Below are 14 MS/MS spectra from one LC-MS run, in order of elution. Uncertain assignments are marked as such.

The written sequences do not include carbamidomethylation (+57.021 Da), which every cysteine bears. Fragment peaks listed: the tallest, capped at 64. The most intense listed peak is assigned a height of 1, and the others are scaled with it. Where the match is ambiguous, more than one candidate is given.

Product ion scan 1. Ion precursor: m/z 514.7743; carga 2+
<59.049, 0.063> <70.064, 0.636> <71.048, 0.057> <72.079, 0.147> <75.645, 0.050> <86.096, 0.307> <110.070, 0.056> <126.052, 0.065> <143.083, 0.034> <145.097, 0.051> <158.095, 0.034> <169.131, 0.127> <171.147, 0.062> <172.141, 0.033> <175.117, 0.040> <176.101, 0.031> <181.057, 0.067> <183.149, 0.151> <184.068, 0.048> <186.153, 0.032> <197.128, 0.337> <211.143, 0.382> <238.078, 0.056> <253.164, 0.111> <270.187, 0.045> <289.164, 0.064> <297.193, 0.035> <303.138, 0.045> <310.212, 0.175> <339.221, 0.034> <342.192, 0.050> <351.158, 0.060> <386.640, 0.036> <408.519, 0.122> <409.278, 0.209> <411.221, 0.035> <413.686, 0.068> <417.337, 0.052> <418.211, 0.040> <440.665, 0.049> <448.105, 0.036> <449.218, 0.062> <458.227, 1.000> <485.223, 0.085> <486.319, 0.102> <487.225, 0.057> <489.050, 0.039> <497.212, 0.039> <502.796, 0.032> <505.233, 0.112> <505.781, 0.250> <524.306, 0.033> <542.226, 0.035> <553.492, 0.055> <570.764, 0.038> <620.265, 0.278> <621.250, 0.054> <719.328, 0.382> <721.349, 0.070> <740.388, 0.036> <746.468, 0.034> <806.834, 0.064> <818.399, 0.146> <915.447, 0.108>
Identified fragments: 458.227 -> y8 2+; 70.064 -> Imm-P; 719.328 -> y6; 211.143 -> b2; 197.128 -> int(PV); 86.096 -> Imm-L/I; 620.265 -> y5; 409.278 -> b4; 310.212 -> b3; 183.149 -> a2; 72.079 -> Imm-V; 818.399 -> y7; 505.233 -> y4; 915.447 -> y8; 289.164 -> y2; 449.218 -> y8-H2O 2+; 351.158 -> y6-H2O 2+; 487.225 -> y4-H2O; 418.211 -> y3; 175.117 -> y1; 740.388 -> b7; 411.221 -> int(PVVD); 158.095 -> y1-NH3; 524.306 -> b5
Best match: LPVVDSENR (very strong)
PTMs: none | Chemical formula: C43H73N13O16 | Order not fixed by the main ion series: none

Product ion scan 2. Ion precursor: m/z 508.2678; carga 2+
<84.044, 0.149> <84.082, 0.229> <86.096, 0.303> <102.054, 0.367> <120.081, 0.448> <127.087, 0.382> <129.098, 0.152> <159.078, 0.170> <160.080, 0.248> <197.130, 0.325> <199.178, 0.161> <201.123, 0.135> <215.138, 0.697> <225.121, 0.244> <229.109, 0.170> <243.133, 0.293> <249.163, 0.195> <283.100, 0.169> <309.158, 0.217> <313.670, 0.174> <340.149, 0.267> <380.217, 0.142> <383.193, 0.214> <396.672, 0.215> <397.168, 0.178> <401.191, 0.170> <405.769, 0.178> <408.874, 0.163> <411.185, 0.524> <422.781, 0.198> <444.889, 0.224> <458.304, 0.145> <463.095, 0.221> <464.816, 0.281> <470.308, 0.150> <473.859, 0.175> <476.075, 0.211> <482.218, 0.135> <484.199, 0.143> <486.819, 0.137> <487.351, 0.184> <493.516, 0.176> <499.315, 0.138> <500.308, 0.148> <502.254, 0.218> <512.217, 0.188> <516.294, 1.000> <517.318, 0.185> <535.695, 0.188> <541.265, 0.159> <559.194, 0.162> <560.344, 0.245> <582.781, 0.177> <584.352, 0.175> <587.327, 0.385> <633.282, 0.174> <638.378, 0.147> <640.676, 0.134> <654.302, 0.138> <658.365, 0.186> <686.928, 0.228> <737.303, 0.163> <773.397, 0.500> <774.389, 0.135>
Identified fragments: 516.294 -> y4; 215.138 -> a2; 411.185 -> b4-H2O; 773.397 -> y7; 587.327 -> y5; 102.054 -> a1; 86.096 -> Imm-L/I; 243.133 -> b2; 340.149 -> b3-H2O; 225.121 -> b2-H2O; 658.365 -> y6; 84.044 -> Imm-E-H2O; 482.218 -> b5-H2O
Best match: EIDAAPMLR (very strong)
PTMs: none | Chemical formula: C43H74N12O14S | Order not fixed by the main ion series: E1-I2, P6-R9

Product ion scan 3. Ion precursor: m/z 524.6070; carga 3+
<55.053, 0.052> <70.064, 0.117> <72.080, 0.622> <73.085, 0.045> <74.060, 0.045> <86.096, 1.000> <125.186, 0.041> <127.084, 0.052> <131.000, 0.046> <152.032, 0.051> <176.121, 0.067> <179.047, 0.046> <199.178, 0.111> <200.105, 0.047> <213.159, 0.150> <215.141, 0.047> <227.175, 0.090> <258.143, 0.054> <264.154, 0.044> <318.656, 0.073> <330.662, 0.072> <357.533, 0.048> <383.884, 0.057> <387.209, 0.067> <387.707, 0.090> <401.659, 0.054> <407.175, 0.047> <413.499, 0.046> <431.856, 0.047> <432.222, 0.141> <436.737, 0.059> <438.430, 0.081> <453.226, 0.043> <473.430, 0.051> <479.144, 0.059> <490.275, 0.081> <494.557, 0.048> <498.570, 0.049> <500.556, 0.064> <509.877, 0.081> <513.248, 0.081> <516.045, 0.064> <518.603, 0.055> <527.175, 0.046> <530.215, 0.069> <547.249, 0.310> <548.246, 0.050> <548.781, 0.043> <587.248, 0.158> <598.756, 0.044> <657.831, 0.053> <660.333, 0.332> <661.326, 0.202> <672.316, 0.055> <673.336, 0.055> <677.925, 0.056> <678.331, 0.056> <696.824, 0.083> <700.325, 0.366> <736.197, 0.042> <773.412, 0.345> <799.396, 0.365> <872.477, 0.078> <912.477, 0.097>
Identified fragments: 86.096 -> Imm-L/I; 72.080 -> Imm-V; 700.325 -> b6; 799.396 -> b7; 773.412 -> y6; 660.333 -> y5; 547.249 -> y4; 587.248 -> b5; 213.159 -> int(IV); 432.222 -> y3; 912.477 -> b8; 227.175 -> int(LI); 872.477 -> y7; 530.215 -> b4; 387.209 -> y6 2+; 436.737 -> y7 2+; 518.603 -> parent-H2O 3+; 73.085 -> Imm-V 13C
Best match: REEDGIVLIDQER (very strong)
PTMs: none | Chemical formula: C65H110N20O25 | Order not fixed by the main ion series: R1-D4, Q11-R13

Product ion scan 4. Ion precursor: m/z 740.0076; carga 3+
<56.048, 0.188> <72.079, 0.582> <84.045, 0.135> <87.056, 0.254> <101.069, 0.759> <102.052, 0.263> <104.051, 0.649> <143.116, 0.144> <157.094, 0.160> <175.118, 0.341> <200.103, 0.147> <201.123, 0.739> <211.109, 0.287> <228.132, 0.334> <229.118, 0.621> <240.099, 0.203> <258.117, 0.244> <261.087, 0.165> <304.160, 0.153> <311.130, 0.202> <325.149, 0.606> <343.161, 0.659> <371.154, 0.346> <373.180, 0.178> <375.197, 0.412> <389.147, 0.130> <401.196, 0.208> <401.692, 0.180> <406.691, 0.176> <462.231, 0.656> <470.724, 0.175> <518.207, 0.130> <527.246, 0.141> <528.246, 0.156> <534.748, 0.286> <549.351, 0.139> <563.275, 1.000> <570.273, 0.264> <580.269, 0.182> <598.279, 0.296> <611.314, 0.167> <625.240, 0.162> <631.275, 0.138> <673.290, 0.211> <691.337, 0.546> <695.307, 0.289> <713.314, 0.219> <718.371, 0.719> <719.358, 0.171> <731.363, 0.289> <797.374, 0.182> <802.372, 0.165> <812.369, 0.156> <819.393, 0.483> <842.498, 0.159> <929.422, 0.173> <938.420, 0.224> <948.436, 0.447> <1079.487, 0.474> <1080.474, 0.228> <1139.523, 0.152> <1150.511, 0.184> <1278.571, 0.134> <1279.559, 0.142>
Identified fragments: 563.275 -> y5; 201.123 -> a2; 343.161 -> b3; 462.231 -> y4; 104.051 -> Imm-M; 229.118 -> b2; 325.149 -> b3-H2O; 72.079 -> Imm-V; 691.337 -> y6; 819.393 -> y7; 1079.487 -> y9; 948.436 -> y8; 375.197 -> y3; 371.154 -> int(PSAD); 175.118 -> y1; 228.132 -> int(VQ); 598.279 -> b6; 695.307 -> b7-H2O; 211.109 -> b2-H2O; 87.056 -> Imm-N; 938.420 -> y17 2+; 713.314 -> b7; 401.196 -> y7-H2O 2+; 1150.511 -> y10; 580.269 -> b6-H2O; 401.692 -> y7-NH3 2+; 929.422 -> y17-H2O 2+; 802.372 -> y7-NH3; 812.369 -> b8; 304.160 -> y2; 1139.523 -> b11; 200.103 -> int(QA); 527.246 -> b5; 631.275 -> y11-NH3 2+; 84.045 -> Imm-E-H2O; 1278.571 -> y11; 389.147 -> int(MEQ)
Best match: EVNPSADVQQAMEQQTSAER (very strong)
PTMs: none | Chemical formula: C88H144N28O37S | Order not fixed by the main ion series: E1-V2, P4-S5

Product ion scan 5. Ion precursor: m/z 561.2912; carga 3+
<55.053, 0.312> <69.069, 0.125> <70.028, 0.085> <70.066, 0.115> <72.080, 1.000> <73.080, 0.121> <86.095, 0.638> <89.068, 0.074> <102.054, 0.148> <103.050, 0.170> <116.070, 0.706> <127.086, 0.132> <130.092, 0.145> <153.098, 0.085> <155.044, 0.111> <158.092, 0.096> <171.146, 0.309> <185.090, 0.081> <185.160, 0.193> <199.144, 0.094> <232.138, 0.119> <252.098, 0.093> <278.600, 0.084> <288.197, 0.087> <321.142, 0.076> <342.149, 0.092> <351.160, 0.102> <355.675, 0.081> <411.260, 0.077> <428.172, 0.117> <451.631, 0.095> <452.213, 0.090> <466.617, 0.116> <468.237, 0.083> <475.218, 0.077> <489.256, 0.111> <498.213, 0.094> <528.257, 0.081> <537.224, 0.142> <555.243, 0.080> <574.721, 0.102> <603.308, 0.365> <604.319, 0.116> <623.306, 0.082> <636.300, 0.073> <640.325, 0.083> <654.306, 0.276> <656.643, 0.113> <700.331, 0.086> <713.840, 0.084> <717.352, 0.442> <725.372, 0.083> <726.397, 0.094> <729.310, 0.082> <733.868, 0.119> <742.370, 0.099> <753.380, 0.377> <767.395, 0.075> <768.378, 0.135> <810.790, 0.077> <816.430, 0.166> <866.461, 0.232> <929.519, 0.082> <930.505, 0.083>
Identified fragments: 72.080 -> Imm-V; 86.095 -> Imm-L/I; 717.352 -> y6; 753.380 -> b8; 603.308 -> y5; 171.146 -> a2; 654.306 -> b7; 866.461 -> b9; 816.430 -> y7; 102.054 -> Imm-E; 733.868 -> y14-NH3 2+; 70.066 -> Imm-P; 742.370 -> y14 2+; 158.092 -> y1-NH3; 199.144 -> b2; 700.331 -> y6-NH3; 468.237 -> b5; 929.519 -> y8; 636.300 -> b7-H2O
Best match: VVGPDGEVIVNGEEIR (strong)
PTMs: none | Chemical formula: C72H120N20O26 | Order not fixed by the main ion series: G3-D5, G6-E7, G12-R16

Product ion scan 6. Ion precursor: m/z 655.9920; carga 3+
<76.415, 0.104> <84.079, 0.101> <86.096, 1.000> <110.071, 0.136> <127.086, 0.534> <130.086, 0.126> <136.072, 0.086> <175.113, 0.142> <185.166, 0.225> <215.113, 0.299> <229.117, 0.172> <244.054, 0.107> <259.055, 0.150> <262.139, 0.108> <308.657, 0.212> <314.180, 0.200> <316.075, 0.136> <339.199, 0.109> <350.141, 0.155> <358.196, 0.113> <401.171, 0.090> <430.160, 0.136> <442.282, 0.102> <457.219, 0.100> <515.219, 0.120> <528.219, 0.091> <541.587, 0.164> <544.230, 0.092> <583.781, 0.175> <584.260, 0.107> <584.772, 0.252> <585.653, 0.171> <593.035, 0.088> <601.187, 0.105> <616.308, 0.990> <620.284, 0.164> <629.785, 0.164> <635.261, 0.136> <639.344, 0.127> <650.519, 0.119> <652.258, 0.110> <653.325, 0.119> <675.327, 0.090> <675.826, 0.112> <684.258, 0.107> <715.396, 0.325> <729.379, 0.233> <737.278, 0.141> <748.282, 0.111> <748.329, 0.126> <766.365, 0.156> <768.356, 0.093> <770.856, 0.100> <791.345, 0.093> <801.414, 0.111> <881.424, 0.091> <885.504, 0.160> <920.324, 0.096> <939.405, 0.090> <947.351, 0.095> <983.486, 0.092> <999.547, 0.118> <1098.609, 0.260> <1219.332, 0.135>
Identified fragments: 86.096 -> Imm-L/I; 616.308 -> y5; 729.379 -> y6; 308.657 -> y5 2+; 583.781 -> b11 2+; 766.365 -> b7; 110.071 -> Imm-H; 675.826 -> b13 2+
Best match: ELTHDVADGLDAIPENTR (weak)

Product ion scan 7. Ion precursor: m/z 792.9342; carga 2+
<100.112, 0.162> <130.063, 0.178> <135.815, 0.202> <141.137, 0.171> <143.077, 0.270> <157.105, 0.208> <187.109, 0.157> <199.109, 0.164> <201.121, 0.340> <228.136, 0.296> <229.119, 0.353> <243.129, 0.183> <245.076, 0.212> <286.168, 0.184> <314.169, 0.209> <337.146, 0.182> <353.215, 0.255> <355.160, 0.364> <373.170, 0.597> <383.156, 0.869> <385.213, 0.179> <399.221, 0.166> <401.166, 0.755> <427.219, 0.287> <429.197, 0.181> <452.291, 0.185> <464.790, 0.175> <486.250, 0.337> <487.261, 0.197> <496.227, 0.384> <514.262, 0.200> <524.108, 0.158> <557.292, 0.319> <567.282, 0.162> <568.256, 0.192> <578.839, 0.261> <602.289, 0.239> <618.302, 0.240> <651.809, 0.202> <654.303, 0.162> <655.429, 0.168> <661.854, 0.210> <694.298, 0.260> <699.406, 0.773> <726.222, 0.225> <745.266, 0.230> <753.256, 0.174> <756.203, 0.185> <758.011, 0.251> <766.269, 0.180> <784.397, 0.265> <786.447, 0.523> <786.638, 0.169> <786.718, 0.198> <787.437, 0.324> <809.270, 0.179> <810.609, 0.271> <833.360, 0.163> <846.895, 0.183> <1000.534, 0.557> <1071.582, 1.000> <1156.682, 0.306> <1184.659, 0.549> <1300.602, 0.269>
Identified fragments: 229.119 -> b2; 201.121 -> a2; 1156.682 -> y11; 578.839 -> y11 2+; 429.197 -> b4; 655.429 -> y6
Best match: DLEAPAYVAVVGKPR (weak)

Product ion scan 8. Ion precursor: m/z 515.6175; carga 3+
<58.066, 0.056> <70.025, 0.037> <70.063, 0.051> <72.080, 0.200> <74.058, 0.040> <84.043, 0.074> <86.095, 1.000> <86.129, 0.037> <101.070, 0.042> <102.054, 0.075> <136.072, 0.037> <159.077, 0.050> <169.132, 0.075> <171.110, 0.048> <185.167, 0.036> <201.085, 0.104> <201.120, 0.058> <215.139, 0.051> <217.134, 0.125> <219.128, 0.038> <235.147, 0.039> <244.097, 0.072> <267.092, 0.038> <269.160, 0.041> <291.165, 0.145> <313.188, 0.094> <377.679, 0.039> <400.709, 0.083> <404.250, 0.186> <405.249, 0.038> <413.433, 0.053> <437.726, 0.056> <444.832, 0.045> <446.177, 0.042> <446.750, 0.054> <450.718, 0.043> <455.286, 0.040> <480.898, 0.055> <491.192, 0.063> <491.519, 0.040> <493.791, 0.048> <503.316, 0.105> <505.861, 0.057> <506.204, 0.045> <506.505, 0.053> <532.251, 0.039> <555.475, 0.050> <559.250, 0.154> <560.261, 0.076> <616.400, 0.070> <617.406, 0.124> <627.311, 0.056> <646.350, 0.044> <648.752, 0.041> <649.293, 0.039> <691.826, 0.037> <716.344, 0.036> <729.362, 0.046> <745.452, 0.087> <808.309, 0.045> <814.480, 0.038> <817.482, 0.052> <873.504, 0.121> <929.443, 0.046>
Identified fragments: 86.095 -> Imm-L/I; 72.080 -> Imm-V; 404.250 -> y4; 559.250 -> b6; 291.165 -> y3; 217.134 -> a2; 873.504 -> y9; 503.316 -> y5; 201.085 -> int(AE); 313.188 -> int(AGAL); 745.452 -> y7; 102.054 -> Imm-E; 84.043 -> Imm-E-H2O; 616.400 -> y6; 493.791 -> y10 2+; 929.443 -> b10; 729.362 -> b8; 455.286 -> int(EIVL)
Best match: IMDAGALGAEIVLSGK (very strong)
PTMs: none | Chemical formula: C67H117N17O22S | Order not fixed by the main ion series: I1-A6, S14-K16

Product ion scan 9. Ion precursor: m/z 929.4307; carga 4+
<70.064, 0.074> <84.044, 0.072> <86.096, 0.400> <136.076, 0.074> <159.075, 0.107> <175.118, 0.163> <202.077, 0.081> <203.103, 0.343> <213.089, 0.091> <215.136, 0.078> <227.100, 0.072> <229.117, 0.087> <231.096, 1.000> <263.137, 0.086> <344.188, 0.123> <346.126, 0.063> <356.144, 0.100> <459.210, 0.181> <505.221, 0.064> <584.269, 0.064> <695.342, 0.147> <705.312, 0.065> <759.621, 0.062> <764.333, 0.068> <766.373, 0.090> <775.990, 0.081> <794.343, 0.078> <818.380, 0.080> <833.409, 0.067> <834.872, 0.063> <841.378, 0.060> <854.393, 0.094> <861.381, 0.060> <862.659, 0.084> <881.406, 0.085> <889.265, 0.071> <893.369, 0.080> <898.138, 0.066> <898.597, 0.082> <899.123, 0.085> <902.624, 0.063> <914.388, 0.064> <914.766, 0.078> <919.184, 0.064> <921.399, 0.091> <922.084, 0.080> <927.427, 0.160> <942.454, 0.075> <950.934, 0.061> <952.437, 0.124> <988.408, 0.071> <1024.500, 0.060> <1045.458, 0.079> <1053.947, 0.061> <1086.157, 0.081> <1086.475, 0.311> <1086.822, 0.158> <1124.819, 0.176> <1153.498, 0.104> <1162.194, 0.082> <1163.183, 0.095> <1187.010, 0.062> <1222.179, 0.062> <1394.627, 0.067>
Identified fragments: 231.096 -> b2; 86.096 -> Imm-L/I; 203.103 -> a2; 459.210 -> b4; 175.118 -> y1; 927.427 -> b8; 695.342 -> y5; 952.437 -> y8; 344.188 -> b3; 356.144 -> int(PEE); 213.089 -> b2-H2O; 766.373 -> y6; 229.117 -> int(LD); 881.406 -> y7; 1162.194 -> y30 3+; 1086.157 -> y28 3+; 893.369 -> b16 2+; 136.076 -> Imm-Y; 70.064 -> Imm-P; 84.044 -> Imm-E-H2O; 1394.627 -> y24 2+; 1024.500 -> b9
Best match: TELDPEEIPEGHEDGHWVGPFVYEADAYEDLR (strong)
PTMs: none | Chemical formula: C166H232N40O58 | Order not fixed by the main ion series: T1-E2, P5-I8, E10-H16, W17-E24, Y28-L31

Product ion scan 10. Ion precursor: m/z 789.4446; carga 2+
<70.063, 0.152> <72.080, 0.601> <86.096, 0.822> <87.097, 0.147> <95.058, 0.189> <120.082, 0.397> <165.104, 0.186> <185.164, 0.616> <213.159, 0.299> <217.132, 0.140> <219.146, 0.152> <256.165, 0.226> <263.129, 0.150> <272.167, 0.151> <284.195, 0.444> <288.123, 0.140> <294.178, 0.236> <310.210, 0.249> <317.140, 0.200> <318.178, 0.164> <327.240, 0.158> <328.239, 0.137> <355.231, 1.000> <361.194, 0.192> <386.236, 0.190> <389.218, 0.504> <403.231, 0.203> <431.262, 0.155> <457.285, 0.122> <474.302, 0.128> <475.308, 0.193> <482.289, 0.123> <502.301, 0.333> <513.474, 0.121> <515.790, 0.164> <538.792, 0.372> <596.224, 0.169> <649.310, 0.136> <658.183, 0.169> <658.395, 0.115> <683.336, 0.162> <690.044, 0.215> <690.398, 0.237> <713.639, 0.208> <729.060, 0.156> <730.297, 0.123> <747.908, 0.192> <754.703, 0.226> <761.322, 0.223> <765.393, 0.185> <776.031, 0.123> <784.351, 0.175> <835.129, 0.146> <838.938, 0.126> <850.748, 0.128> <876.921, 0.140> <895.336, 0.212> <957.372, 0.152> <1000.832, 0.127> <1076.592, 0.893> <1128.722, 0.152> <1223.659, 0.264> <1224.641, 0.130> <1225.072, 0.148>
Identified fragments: 355.231 -> b4; 1076.592 -> y9; 86.096 -> Imm-L/I; 185.164 -> a2; 72.080 -> Imm-V; 284.195 -> b3; 120.082 -> Imm-F; 538.792 -> y9 2+; 502.301 -> b5; 213.159 -> b2; 1223.659 -> y10; 256.165 -> int(IAA); 403.231 -> int(IAAF); 361.194 -> y2; 765.393 -> y6; 70.063 -> Imm-P; 649.310 -> y5-NH3; 474.302 -> a5
Best match: VIAAFPTIVAAYWR (strong)
PTMs: none | Chemical formula: C78H116N18O17 | Order not fixed by the main ion series: V1-I2, P6-I8, V9-Y12, W13-R14

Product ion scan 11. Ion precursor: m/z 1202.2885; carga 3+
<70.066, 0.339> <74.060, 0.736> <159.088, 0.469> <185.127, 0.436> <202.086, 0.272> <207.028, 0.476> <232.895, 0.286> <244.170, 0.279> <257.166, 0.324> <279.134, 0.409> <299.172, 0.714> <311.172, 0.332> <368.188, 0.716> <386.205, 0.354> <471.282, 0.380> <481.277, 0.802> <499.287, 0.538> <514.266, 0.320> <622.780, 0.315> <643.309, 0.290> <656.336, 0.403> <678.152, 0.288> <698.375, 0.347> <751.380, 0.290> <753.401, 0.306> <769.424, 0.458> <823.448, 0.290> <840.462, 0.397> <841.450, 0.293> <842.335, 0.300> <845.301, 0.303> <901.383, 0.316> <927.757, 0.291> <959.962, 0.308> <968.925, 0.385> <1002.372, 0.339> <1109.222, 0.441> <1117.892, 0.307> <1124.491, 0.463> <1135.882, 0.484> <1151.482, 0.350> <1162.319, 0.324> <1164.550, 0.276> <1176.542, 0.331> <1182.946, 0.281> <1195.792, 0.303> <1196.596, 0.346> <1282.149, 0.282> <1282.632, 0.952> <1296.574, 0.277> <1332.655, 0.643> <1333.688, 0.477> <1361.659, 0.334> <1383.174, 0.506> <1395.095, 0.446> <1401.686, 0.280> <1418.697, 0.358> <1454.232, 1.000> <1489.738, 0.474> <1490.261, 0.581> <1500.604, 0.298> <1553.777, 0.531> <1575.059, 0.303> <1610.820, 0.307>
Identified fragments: 1454.232 -> y27 2+; 481.277 -> b5-H2O; 74.060 -> y1 2+; 368.188 -> b4-H2O; 299.172 -> b3; 1332.655 -> y24 2+; 499.287 -> b5; 1553.777 -> y29 2+; 1383.174 -> y25 2+; 1489.738 -> y28 2+; 769.424 -> b8; 185.127 -> b2; 840.462 -> b9; 1418.697 -> y26 2+; 386.205 -> b4; 698.375 -> b7; 1196.596 -> parent-NH3 3+; 70.066 -> Imm-P; 1282.149 -> y23 2+
Best match: AINSLQAAATTGEVVDEEAVYLITSTARPEDIEK (strong)
PTMs: none | Chemical formula: C155H254N40O58 | Order not fixed by the main ion series: A1-I2, G12-E33

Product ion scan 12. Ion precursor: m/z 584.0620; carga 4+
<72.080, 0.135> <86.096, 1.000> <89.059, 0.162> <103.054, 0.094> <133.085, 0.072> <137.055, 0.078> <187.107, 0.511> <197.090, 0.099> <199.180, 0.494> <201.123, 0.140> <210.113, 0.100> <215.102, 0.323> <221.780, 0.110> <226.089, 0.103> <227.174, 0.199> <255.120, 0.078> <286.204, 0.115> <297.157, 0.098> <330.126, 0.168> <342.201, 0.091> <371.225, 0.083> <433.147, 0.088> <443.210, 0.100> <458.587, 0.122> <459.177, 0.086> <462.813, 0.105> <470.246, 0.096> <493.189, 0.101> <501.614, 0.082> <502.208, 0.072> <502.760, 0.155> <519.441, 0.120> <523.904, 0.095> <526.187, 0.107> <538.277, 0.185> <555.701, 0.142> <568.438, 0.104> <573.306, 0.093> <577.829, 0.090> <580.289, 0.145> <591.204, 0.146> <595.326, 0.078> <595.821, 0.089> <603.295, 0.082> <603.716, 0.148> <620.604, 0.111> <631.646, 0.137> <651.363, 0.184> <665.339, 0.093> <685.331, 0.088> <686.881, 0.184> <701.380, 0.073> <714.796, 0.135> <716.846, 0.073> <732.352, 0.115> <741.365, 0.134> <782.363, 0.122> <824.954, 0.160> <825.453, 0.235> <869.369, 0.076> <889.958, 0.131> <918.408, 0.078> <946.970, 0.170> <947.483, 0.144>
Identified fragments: 86.096 -> Imm-L/I; 199.180 -> a2; 227.174 -> b2; 538.277 -> y9 2+; 651.363 -> y11 2+; 686.881 -> y12 2+; 946.970 -> y16 2+; 330.126 -> int(DVD); 502.760 -> y8 2+; 631.646 -> y16 3+; 72.080 -> Imm-V; 443.210 -> int(LDVD); 342.201 -> b3; 685.331 -> b6
Best match: LLDVDEFEALLAHELAHLER (strong)
PTMs: none | Chemical formula: C105H165N27O33 | Order not fixed by the main ion series: D5-E6, F7-E8, H13-R20

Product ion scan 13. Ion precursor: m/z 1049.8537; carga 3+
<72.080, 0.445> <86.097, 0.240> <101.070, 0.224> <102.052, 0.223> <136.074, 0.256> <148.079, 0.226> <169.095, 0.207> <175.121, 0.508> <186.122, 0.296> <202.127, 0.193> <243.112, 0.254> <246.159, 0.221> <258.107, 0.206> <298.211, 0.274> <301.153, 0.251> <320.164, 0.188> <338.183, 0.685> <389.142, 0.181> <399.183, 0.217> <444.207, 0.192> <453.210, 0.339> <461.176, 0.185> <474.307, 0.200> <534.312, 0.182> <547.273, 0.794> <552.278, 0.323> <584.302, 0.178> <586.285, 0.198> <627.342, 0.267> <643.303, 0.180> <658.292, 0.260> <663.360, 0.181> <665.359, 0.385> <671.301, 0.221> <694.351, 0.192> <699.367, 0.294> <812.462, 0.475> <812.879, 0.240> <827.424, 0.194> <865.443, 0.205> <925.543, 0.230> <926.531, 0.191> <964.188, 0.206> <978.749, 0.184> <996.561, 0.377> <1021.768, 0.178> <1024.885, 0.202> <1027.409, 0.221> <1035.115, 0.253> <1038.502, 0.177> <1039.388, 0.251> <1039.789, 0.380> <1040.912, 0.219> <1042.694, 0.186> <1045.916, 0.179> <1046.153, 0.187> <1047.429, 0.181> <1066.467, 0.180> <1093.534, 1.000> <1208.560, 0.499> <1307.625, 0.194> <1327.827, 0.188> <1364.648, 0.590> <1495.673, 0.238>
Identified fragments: 1093.534 -> y9; 547.273 -> y9 2+; 338.183 -> y2; 1364.648 -> y12; 175.121 -> y1; 1208.560 -> y10; 812.462 -> b9; 72.080 -> Imm-V; 665.359 -> y5; 996.561 -> b11; 453.210 -> y3; 552.278 -> y4; 699.367 -> b8; 298.211 -> int(LLA); 136.074 -> Imm-Y; 812.879 -> y14 2+; 86.097 -> Imm-L/I; 1495.673 -> y13; 925.543 -> b10; 101.070 -> Imm-Q; 258.107 -> int(QE); 865.443 -> y7; 1307.625 -> y11; 444.207 -> b5
Best match: LSDGAGVVLLAADAAAQEMGVDPMAELVDYR (very strong)
PTMs: none | Chemical formula: C135H219N35O47S2 | Order not fixed by the main ion series: L1-A5, G6-V8, A12-Q17, P23-M24, A25-E26

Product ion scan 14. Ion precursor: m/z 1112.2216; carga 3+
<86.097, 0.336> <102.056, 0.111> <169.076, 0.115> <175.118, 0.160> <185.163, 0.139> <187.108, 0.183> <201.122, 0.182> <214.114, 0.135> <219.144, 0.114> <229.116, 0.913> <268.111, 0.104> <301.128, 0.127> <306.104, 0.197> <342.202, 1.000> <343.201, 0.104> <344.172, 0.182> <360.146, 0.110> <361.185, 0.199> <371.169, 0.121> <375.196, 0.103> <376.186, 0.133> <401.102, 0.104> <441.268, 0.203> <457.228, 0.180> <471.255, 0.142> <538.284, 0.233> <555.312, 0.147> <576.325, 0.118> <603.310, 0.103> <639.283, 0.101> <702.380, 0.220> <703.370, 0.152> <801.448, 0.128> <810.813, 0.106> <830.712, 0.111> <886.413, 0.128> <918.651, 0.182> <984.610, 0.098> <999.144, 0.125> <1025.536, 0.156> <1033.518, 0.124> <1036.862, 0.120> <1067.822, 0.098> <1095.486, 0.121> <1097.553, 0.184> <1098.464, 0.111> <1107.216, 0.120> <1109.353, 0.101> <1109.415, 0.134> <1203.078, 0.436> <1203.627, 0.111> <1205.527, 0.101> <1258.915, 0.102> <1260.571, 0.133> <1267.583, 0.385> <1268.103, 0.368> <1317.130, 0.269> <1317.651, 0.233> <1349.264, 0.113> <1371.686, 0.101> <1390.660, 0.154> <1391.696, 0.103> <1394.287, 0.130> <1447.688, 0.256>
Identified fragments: 342.202 -> b3; 229.116 -> b2; 1203.078 -> y21 2+; 1267.583 -> y22 2+; 86.097 -> Imm-L/I; 1317.130 -> b23 2+; 1447.688 -> y25 2+; 538.284 -> b5-NH3; 702.380 -> b6; 441.268 -> b4; 361.185 -> int(VNF); 201.122 -> a2; 457.228 -> int(LVDE); 175.118 -> y1; 1390.660 -> y24 2+; 555.312 -> b5; 376.186 -> int(FVE); 801.448 -> b7; 102.056 -> Imm-E
Best match: VELVNFVEPDESYDRLEALVDEAAEVLDR (strong)
PTMs: none | Chemical formula: C146H228N36O53 | Order not fixed by the main ion series: V1-E2, P9-A23, A24-D28

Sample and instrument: Taxon: Haloferax mediterranei ATCC 33500. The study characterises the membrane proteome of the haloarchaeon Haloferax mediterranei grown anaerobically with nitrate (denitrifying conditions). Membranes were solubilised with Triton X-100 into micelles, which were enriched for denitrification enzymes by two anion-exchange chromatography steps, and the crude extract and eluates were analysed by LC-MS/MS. Membrane pellet solubilised with Triton X-100, enriched by DEAE-Sepharose then Q-Sepharose; TCA precipitation, reduction, alkylation, trypsin in-solution digestion, C18 desalting; Agilent 1290 LC with AdvanceBio peptide mapping column, 6550 QTOF, positive ESI, Auto MS/MS top 20. Proteins were proteolysed with trypsin. Method used for fragmentation: CID.